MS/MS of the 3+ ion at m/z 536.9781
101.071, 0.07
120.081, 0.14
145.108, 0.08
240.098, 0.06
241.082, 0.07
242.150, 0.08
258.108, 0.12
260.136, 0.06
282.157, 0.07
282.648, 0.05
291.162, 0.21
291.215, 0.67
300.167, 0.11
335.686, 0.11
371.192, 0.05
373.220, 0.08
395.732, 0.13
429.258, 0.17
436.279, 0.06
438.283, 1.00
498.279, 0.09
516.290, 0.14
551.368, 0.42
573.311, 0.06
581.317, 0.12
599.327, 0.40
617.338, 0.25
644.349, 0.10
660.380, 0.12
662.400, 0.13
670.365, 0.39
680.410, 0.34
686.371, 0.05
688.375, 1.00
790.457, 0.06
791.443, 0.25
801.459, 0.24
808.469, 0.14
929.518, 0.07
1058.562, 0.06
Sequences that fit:
* [+144.1021]-IGNSTAIQELFK[+144.1021] (confidence 99%)
Modifications: an iTRAQ 4-plex tag on the N-terminus and an iTRAQ 4-plex tag on K12; Calculated mass: 1607.9126 Da; Precursor error: -0.1 ppm; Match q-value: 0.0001; Precursor neutral mass: 1607.912 Da; Peptide ends: one end was not made by the enzyme
Peak identities:
- 291.215: y1
- 438.283: y2
- 551.368: y3
- 680.410: y4
- 808.469: y5
- 429.258: b3
- 516.290: b4
- 617.338: b5
- 688.375: b6
- 801.459: b7
- 929.518: b8
- 1058.562: b9
- 662.400: y4-H2O
- 790.457: y5-H2O
- 791.443: y5-NH3
- 395.732: y5-H2O++
- 498.279: b4-H2O
- 599.327: b5-H2O
- 670.365: b6-H2O
- 660.380: a6
- 240.098: int. QE-H2O
- 242.150: int. IQ
- 258.108: int. QE
- 371.192: int. IQE
- 101.071: imm. Q
- 120.081: imm. F
- 145.108: intact tag

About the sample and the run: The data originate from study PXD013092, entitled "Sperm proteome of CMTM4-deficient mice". Taxonomy: Mus musculus. Sample conditions: material: sperm; itraq mix: Cmtm4 knockout and wild type. Digested with trypsin. Spectrometer: Q Exactive.